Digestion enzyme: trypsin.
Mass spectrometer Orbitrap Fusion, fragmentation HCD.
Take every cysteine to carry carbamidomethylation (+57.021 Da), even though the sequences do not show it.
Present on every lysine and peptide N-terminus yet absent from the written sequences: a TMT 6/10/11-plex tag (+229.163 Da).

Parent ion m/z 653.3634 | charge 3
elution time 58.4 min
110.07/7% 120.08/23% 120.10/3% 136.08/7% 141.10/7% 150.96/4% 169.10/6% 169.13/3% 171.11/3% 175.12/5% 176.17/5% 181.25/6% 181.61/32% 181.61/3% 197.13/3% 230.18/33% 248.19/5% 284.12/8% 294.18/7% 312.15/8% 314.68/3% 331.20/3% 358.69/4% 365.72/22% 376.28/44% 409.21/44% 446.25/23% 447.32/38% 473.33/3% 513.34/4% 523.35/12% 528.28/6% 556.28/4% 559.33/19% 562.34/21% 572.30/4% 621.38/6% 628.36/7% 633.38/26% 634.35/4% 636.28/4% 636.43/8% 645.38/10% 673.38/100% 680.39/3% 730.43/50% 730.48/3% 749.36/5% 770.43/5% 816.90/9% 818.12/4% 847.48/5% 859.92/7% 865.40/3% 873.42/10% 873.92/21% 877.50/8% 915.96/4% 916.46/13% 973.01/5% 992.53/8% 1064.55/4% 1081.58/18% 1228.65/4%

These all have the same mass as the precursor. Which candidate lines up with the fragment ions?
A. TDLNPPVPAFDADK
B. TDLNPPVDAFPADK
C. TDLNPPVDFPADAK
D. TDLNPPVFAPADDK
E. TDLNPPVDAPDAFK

C; TDLNPPVDFPADAK. Compare the matched b and y ions: 7 for A, 9 for B, 14 for C, 6 for D and 9 for E.

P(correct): 0.99
Fragment ions:
m/z 120.08: imm F
m/z 141.10: int. PA-CO
m/z 169.10: int. PA
m/z 169.13: int. PV-CO
m/z 197.13: int. PV
m/z 365.72: y5++
m/z 376.28: y1
m/z 446.25: b2
m/z 447.32: y2
m/z 559.33: b3
m/z 562.34: y3
m/z 633.38: y4
m/z 634.35: y10-H2O++
m/z 645.38: a4
m/z 673.38: b4
m/z 730.43: y5
m/z 770.43: b5
m/z 877.50: y6
m/z 992.53: y7
m/z 1064.55: b8-NH3
m/z 1081.58: b8
m/z 1228.65: b9